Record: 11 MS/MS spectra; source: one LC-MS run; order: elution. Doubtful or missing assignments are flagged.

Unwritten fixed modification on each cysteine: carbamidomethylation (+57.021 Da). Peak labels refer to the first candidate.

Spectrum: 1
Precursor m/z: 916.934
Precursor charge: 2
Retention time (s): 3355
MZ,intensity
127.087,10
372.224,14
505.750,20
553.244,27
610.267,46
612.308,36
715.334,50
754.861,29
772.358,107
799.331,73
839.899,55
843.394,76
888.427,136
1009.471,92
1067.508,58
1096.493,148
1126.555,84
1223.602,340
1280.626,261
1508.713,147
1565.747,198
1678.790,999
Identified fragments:
- y18+, 1678.790
- y13+, 1223.602
- y14+, 1280.626
- y17+, 1565.747
- y16+, 1508.713
- y19++, 888.427
- y8+, 772.358
- y12+, 1126.555
- y9+, 843.394
- y18++, 839.899
- y7+, 715.334
- b7+, 610.267
- y13++, 612.308
- y16++, 754.861
- b6+, 553.244
- a2+, 127.087
ID: GPP(ox)GPMGPP(ox)GLAGPP(ox)GESGR
Confidence: 0.70

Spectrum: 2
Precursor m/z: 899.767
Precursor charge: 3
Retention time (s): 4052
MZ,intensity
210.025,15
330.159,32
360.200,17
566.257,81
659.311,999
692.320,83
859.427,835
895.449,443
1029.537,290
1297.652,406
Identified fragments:
- y6+, 659.311
- y8+, 859.427
- y18++, 895.449
- y13+, 1297.652
- y10+, 1029.537
- internal P(ox)P(ox)GPQG, 566.257
- y6++, 330.159
- y3+, 360.200
ID: GDIGP(ox)P(ox)GPQGPP(ox)GPQGPNGLSIP(ox)GEQGR
Confidence: 0.15
Lower-ranked matches: GDIGPP(ox)GP(ox)QGPP(ox)GPQGPNGLSIP(ox)GEQGR [0.15]
The doubt is over which residue is modified.

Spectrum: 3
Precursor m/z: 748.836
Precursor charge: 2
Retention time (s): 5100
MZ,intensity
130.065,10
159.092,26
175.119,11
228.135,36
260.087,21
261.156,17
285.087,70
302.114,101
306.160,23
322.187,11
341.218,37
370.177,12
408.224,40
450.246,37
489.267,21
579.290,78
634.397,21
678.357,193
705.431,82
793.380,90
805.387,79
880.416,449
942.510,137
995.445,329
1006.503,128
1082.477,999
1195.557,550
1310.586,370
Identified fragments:
- y9+, 1082.477
- y10+, 1195.557
- y7+, 880.416
- y11+, 1310.586
- y8+, 995.445
- y5+, 678.357
- b2+, 302.114
- y6+, 793.380
- y4+, 579.290
- y3+, 450.246
- immonium W, 159.092
- y1+, 175.119
- y2+, 322.187
ID: WDISDSDVQ(deam)QFR
Confidence: 0.95
Cleavages seen: 11 of 11 | Order not fixed by the main ion series: none

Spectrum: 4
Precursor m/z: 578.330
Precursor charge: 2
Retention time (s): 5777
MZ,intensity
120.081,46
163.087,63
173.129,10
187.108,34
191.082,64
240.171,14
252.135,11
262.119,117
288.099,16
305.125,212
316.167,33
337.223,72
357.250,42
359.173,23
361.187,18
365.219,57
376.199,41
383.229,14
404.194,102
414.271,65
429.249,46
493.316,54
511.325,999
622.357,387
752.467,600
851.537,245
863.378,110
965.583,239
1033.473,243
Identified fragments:
- y5+, 511.325
- y7+, 752.467
- y6-NH3+, 622.357
- y8+, 851.537
- y9+, 965.583
- b2+, 305.125
- b3+, 404.194
- y4+, 414.271
- b1+, 191.082
- a1+, 163.087
- internal PGPI, 365.219
- immonium F, 120.081
- y3+, 357.250
- a3+, 376.199
- b2-NH3+, 288.099
- internal PGP, 252.135
ID: (carb)-FNVIQPGPIK
Confidence: 0.80

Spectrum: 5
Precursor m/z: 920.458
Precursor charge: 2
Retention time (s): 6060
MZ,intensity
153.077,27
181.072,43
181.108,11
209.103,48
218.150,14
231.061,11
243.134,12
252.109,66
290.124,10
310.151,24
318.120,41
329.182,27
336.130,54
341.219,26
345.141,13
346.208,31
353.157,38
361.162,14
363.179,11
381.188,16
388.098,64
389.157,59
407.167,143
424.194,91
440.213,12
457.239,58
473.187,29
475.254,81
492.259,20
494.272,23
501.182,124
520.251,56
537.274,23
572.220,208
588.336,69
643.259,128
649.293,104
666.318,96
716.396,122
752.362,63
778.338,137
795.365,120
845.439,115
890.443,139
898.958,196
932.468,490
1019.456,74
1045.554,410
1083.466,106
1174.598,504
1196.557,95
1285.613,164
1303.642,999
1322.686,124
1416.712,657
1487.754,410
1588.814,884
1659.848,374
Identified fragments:
- y11+, 1303.642
- y14+, 1588.814
- y12+, 1416.712
- y10+, 1174.598
- y8+, 932.468
- y13+, 1487.754
- y9+, 1045.554
- y15+, 1659.848
- b8-H2O+, 890.443
- y6+, 716.396
- b7+, 795.365
- y7+, 845.439
- b6+, 666.318
- b4+, 424.194
- y4+, 475.254
- y5+, 588.336
- b2+, 252.109
- y4-H2O+, 457.239
- b1+, 181.072
- b3+, 353.157
- y3+, 346.208
- y3-NH3+, 329.182
- a1+, 153.077
- b5+, 537.274
- y2+, 218.150
- internal SEQ, 345.141
- internal LE, 243.134
ID: (carb)-HATALEELSEQLEQAK
Confidence: 0.90
Cleavages seen: 14 of 15 | Order not fixed by the main ion series: A15-K16

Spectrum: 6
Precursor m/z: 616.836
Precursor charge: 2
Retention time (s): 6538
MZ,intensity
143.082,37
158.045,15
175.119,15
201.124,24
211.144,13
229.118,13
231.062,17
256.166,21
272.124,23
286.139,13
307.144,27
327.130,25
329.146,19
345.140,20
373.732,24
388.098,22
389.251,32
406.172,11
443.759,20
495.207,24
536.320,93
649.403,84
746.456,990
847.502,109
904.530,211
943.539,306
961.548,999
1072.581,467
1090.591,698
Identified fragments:
- y9+, 961.548
- y6+, 746.456
- y10+, 1090.591
- y10-H2O+, 1072.581
- y9-H2O+, 943.539
- y8+, 904.530
- y7+, 847.502
- y4+, 536.320
- y5+, 649.403
- b1+, 143.082
- y3+, 389.251
- y6++, 373.732
- b2+, 272.124
- internal EGGT, 345.140
- y8-H2O++, 443.759
- b3+, 329.146
- y1+, 175.119
- internal PL, 211.144
ID: (carb)-VEGGTPLFTLR
Confidence: 0.85
Cleavages seen: 9 of 10 | Order not fixed by the main ion series: T9-L10

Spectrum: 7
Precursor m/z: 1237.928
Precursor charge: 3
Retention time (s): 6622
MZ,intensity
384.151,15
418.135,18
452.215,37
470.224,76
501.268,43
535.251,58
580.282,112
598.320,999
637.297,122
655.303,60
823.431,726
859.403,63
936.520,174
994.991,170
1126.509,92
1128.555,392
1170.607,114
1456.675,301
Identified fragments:
- y5+, 598.320
- y7+, 823.431
- y21++, 1128.555
- b17+, 1456.675
- y8+, 936.520
- y18++, 994.991
- b8-H2O+, 637.297
- y10+, 1170.607
- b8+, 655.303
- internal P(ox)P(ox)GPPG, 535.251
- y4+, 501.268
- internal PPQE, 452.215
- b5-H2O+, 384.151
ID: TGDAGPVGPP(ox)GP(ox)P(ox)GPPGP(ox)PGPPSAGFDFSFLPQPPQEK
Confidence: 0.05
Lower-ranked matches: TGDAGPVGP(ox)P(ox)GPP(ox)GPPGP(ox)PGPPSAGFDFSFLPQPPQEK [0.05]; TGDAGPVGP(ox)P(ox)GP(ox)PGPPGPP(ox)GPPSAGFDFSFLPQPPQEK [0.05]; TGDAGPVGPP(ox)GP(ox)PGPP(ox)GP(ox)PGPPSAGFDFSFLPQPPQEK [0.05]
The doubt is over which residue is modified.

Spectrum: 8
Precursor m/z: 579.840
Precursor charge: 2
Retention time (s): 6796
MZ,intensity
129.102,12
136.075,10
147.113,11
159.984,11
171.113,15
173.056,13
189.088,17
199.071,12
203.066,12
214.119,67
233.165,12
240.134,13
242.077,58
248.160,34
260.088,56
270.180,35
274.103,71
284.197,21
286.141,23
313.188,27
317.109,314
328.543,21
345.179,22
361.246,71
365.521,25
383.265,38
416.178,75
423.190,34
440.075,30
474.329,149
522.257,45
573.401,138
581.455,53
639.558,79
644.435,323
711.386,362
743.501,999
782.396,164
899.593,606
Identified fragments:
- y7+, 743.501
- y9+, 899.593
- y6+, 644.435
- b3+, 317.109
- y4+, 474.329
- y5+, 573.401
- b4+, 416.178
- y3+, 361.246
- b2-H2O+, 242.077
- b2+, 260.088
- internal VAVL, 383.265
- internal VVA, 270.180
- y2+, 248.160
- internal EGV, 286.141
- internal AVL, 284.197
- internal VA, 171.113
- y1-H2O+, 129.102
- y1+, 147.113
ID: (carb)-SEGVVAVLLTK
Confidence: 0.85
Cleavages seen: 9 of 10 | Order not fixed by the main ion series: S1-E2

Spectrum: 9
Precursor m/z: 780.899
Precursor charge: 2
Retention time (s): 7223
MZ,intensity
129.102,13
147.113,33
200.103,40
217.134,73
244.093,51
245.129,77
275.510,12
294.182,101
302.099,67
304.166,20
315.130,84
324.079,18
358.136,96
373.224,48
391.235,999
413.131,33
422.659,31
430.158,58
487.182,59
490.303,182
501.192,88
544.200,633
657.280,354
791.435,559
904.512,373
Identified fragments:
- y3+, 391.235
- b5+, 544.200
- y7+, 791.435
- y8+, 904.512
- b6+, 657.280
- y4+, 490.303
- y2+, 294.182
- b3+, 358.136
- internal PF, 245.129
- internal PF-CO, 217.134
- internal DEG, 302.099
- b4+, 487.182
- internal QDEG, 430.158
- internal QD, 244.093
- y3-H2O+, 373.224
- y1+, 147.113
- y1-H2O+, 129.102
ID: (carb)-AQDEGLLSDVVPFK
Confidence: 0.90
Cleavages seen: 9 of 13 | Order not fixed by the main ion series: A1-D3, S8-V10

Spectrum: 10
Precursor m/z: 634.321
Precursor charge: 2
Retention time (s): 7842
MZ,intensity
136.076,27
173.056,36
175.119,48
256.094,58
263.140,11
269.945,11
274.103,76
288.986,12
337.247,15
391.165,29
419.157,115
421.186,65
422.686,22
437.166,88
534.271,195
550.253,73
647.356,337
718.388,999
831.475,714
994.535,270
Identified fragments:
- y6+, 718.388
- y7+, 831.475
- y5+, 647.356
- y8+, 994.535
- y4+, 534.271
- b3-H2O+, 419.157
- b3+, 437.166
- b2+, 274.103
- b4+, 550.253
- y3+, 421.186
- b2-H2O+, 256.094
- y1+, 175.119
- b1+, 173.056
- immonium Y, 136.076
ID: (carb)-ETYLAILMDR
Confidence: 0.90
Cleavages seen: 8 of 9 | Order not fixed by the main ion series: M8-D9

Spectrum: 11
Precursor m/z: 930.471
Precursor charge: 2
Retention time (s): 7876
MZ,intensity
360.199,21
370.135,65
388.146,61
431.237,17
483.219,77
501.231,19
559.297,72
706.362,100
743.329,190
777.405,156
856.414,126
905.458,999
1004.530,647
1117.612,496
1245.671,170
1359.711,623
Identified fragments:
- y10+, 905.458
- y11+, 1004.530
- y14+, 1359.711
- y12+, 1117.612
- b6+, 743.329
- y13+, 1245.671
- y8+, 777.405
- b7+, 856.414
- y7+, 706.362
- b4-H2O+, 483.219
- y6+, 559.297
- b3-H2O+, 370.135
- b3+, 388.146
- y3+, 360.199
- b4+, 501.231
- y4+, 431.237
ID: (carb)-ENTLNQLVGAAFGAAGQR
Confidence: 0.85
Cleavages seen: 11 of 17 | Order not fixed by the main ion series: E1-T3, G9-A10, G13-A14, G16-R18

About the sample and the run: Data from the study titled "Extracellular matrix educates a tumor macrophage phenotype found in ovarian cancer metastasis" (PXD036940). The material is from Homo sapiens. The study asks whether the tumor extracellular matrix directly educates tumor-associated macrophage phenotypes in ovarian cancer omental metastasis. Patient metastatic tissues were decellularized, and their ECM composition was profiled by ECM-focused proteomics; these profiles were grouped into ECM composition groups and related to disease score and immune cell counts. Monocytes were then cultured on the decellularized tissues. Conditions of this sample: clinical group: ovarian cancer metastasis; extract: ECM enrichment, urea solubilization, trypsin digest. For digestion, trypsin was used. Acquisition was done on Q Exactive.